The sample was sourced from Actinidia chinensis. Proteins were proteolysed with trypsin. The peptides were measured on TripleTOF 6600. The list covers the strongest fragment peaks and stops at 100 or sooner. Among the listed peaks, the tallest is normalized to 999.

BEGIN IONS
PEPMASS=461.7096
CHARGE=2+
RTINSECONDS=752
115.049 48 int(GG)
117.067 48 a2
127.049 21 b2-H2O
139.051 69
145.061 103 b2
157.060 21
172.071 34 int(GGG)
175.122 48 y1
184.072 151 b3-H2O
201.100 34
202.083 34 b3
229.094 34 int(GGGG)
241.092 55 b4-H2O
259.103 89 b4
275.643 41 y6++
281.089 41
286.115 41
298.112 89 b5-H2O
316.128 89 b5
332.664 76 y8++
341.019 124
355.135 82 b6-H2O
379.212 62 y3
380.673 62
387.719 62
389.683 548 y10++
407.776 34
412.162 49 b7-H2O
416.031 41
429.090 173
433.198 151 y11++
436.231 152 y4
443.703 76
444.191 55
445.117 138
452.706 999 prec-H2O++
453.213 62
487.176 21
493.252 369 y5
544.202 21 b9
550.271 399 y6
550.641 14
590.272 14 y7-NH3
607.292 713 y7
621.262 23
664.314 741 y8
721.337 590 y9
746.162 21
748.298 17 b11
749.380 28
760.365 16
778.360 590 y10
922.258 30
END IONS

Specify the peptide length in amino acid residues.
12 amino acid residues.

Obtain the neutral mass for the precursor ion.
M = (m/z − 1.00728) × 2 = 921.405 Da.

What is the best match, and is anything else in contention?
GSGGGGGGGGFR (prob. 0.99)